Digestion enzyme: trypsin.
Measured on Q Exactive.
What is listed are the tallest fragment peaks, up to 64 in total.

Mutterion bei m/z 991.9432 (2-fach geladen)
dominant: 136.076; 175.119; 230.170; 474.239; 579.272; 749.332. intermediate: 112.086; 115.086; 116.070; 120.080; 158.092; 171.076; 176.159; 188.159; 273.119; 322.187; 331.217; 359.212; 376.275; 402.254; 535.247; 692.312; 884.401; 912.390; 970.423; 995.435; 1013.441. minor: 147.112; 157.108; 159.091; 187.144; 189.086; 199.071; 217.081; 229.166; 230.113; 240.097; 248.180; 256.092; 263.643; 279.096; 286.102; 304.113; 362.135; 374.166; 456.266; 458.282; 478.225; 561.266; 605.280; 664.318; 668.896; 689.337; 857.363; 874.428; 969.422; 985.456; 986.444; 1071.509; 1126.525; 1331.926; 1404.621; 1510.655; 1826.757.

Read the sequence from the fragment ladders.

Precursor record: m/z 991.9432 | charge 2+ | neutral mass 1981.872 Da.

y series | from C-terminus | start H2O + H+ (19.018):
y1 175.119: +156.101 = R
y? 478.225: +303.106 = an unassigned stretch
y? 579.272: +101.047 = T
y? 857.363: +278.091 = a gap (could be D + Y, or F + M, or M + M(+15.99), in either order)
Gap between the last y ion and the whole peptide (MH+): 1125.52 = an unassigned stretch

b series read N-terminus first; origin at a proton (1.007):
b1 359.212: +358.205 = E with the terminal +229.16
b2 474.239: +115.027 = D
b3 605.280: +131.041 = M
b4 692.312: +87.032 = S
b5 749.332: +57.020 = G
b6 912.390: +163.058 = Y
b7 1013.441: +101.051 = T
b8 1126.525: +113.084 = L/I
b10 1404.621: +278.096 = a gap (could be D + Y, or F + M, in either order)

These singly charged ions give only part of the sequence: (tmt)-EDMSGYTL[278.096 Da]T[303.106 Da]R. L = Leu or Ile.

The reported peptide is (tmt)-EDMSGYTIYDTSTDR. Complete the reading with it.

278.096 = YD (calculated 278.090)
303.106 = STD (calculated 303.107)
Peptide mass: 1981.878 Da (calculated).

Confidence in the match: 99%
Fragment ions:
175.119 y(1)
478.225 y(4)
579.272 y(5)
857.363 y(7)
359.212 b(1)
474.239 b(2)
605.280 b(3)
692.312 b(4)
749.332 b(5)
912.390 b(6)
1013.441 b(7)
1126.525 b(8)
1404.621 b(10)
157.108 y(1)-H2O
158.092 y(1)-NH3
273.119 y(2)-NH3
374.166 y(3)-NH3
561.266 y(5)-H2O
995.435 b(7)-H2O
331.217 a(1)
664.318 a(4)
884.401 a(6)
171.076 TS-H2O internal
189.086 TS internal
199.071 DT-H2O internal
217.081 DT internal
279.096 YD internal
286.102 DTS-H2O internal
304.113 DTS internal
112.086 R-NH3 immonium
136.076 Y immonium
230.170 tag ion